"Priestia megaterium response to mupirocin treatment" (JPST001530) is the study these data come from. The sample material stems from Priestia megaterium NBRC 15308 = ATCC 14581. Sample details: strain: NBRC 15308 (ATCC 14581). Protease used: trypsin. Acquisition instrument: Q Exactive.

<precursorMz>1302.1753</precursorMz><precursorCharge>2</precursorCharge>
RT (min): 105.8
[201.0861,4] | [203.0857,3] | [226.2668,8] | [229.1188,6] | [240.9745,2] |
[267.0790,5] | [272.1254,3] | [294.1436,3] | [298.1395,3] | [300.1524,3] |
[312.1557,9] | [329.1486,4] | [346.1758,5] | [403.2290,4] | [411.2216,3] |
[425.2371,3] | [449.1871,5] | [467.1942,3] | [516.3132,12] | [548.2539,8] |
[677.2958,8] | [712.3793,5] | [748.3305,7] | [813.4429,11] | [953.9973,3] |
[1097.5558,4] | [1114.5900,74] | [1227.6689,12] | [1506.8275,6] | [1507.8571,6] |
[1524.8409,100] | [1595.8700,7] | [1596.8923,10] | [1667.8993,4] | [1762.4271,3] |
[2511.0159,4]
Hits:
1) EISLYCVEAAPTVLPGFPAELVER	highly likely, 90%
PTMs: none
Formula: C119H187N27O36S
Monoisotopic mass: 2602.3353 Da
Precursor mass error: +0.3 ppm
Intensity explained: 76%
Backbone bonds with an ion: 7 of 23
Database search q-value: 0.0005
Protein: NADH dehydrogenase-like protein yjlD (yjlD, A0A0B6APD9)
Location: 190-213
Observed mass: 2602.336 Da
Ion assignments:
[201.0861,4] internal EA | [203.0857,3] internal CV | [226.2668,8] unknown | [229.1188,6] internal VE | [240.9745,2] unknown |
[267.0790,5] internal YC | [272.1254,3] internal EAA | [294.1436,3] unknown | [298.1395,3] internal PAE | [300.1524,3] internal VEA |
[312.1557,9] b3-18 | [329.1486,4] unknown | [346.1758,5] unknown | [403.2290,4] y3 | [411.2216,3] internal PAEL |
[425.2371,3] b4-18 | [449.1871,5] unknown | [467.1942,3] internal SLYC | [516.3132,12] y4 | [548.2539,8] unknown |
[677.2958,8] unknown | [712.3793,5] unknown | [748.3305,7] unknown | [813.4429,11] y7 | [953.9973,3] unknown |
[1097.5558,4] y10-17 | [1114.5900,74] y10 | [1227.6689,12] y11 | [1506.8275,6] y14-18 | [1507.8571,6] unknown |
[1524.8409,100] y14 | [1595.8700,7] y15 | [1596.8923,10] unknown | [1667.8993,4] unknown | [1762.4271,3] unknown |
[2511.0159,4] unknown